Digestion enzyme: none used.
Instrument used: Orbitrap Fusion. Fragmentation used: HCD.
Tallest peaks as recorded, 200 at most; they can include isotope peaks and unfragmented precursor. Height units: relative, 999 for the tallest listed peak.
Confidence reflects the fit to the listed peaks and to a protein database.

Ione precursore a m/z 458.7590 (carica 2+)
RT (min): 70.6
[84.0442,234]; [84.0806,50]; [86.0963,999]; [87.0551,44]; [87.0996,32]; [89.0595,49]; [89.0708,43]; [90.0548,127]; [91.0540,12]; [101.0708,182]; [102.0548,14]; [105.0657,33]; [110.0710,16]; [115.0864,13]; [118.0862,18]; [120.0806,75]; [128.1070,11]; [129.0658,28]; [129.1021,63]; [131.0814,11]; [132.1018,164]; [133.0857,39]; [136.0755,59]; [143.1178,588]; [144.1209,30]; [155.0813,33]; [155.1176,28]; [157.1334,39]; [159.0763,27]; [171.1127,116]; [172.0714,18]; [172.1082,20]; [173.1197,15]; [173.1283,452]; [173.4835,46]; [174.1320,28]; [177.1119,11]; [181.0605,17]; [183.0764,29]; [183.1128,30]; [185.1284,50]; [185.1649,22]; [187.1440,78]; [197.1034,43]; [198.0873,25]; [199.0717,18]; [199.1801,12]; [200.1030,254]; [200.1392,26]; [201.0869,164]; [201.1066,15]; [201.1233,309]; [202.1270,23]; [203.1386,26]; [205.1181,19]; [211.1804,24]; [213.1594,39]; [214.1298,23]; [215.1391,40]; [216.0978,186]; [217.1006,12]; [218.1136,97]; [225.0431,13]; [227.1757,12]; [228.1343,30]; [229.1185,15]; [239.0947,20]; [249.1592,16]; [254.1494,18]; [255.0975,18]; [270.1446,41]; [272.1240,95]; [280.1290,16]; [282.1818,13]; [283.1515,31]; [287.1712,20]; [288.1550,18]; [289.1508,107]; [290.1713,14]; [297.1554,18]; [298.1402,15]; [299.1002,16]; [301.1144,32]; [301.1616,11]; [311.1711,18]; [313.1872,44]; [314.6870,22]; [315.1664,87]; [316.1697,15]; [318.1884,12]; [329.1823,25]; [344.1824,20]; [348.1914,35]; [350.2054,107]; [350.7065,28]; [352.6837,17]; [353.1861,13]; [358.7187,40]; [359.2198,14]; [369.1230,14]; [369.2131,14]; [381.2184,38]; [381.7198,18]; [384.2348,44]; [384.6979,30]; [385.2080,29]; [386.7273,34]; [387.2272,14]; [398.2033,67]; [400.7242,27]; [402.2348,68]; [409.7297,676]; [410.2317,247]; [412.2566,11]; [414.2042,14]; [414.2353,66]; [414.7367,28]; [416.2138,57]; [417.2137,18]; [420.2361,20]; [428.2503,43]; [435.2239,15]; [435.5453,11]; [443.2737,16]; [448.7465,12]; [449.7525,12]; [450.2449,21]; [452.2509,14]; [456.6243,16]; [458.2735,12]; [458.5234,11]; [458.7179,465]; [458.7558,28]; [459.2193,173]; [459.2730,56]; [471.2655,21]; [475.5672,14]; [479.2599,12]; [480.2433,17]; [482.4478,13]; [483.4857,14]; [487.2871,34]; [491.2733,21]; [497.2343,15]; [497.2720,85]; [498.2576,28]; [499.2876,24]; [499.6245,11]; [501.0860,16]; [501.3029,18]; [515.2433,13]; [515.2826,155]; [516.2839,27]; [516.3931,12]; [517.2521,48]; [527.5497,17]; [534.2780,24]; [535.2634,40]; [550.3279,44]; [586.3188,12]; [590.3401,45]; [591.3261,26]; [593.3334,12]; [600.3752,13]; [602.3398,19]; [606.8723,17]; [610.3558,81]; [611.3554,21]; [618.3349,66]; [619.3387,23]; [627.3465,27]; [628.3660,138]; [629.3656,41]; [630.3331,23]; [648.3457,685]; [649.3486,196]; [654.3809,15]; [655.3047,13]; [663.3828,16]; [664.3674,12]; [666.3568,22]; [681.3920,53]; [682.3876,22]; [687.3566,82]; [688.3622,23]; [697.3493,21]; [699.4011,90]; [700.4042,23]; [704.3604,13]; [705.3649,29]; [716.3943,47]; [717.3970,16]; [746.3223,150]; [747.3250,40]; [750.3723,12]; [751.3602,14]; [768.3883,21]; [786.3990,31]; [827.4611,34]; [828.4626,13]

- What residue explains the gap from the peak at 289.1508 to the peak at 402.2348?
  That is a gap of 113.0840, so it matches leucine or isoleucine (L/I) (residue mass 113.0841).

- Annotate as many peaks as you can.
  90.0548 is y1 +A, 218.1136 is y2 +Q, 289.1508 is y3 +A, 402.2348 is y4 +L, 501.3029 is y5 +V, 716.3943 is y7 +SQ, 201.1233 is b2 +SL, 288.1550 is b3 +S, 416.2138 is b4 +Q, 515.2826 is b5 +V, 628.3660 is b6 +L, 699.4011 is b7 +A, 827.4611 is b8 +Q, 200.1030 is y2-H2O, 201.0869 is y2-NH3, 272.1240 is y3-NH3, 385.2080 is y4-NH3, 183.1128 is b2-H2O, 270.1446 is b3-H2O, 398.2033 is b4-H2O, 497.2720 is b5-H2O, 498.2576 is b5-NH3, 610.3558 is b6-H2O, 681.3920 is b7-H2O, 173.1283 is a2, 487.2871 is a5, 600.3752 is a6, 449.7525 is p-H2O²⁺, 450.2449 is p-NH3²⁺, 458.7558 is p²⁺, 297.1554 is internal SQV-H2O, 311.1711 is internal LSQ-H2O, 313.1872 is internal LAQ, 315.1664 is internal SQV, 329.1823 is internal LSQ, 412.2566 is internal QVLA, 428.2503 is internal LSQV, 84.0442 is imm Q-NH3, 86.0963 is imm L/I, 101.0708 is imm Q, 87.0996 is imm L/I M+1, 174.1320 is a2 M+1, 201.1066 is y2-H2O M+1, 202.1270 is b2 M+1, 316.1697 is internal SQV M+1, 417.2137 is b4 M+1, 516.2839 is b5 M+1, 611.3554 is b6-H2O M+1, 629.3656 is b6 M+1, 700.4042 is b7 M+1, 717.3970 is y7 M+1, 828.4626 is b8 M+1

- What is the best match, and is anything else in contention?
  SLSQVLAQA (high, 99%)

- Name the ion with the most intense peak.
  mz=86.0963; ion=imm L/I; description=the immonium ion of leucine or isoleucine

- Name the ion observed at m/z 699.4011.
  m/z 699.4011 is b7: the first 7 residues (SLSQVLA), charge 1+.

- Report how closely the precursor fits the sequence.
  The deviation from the calculated m/z of 458.7585 is +1.0 ppm.

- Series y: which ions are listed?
  y1, y2, y3, y4, y5 and y7.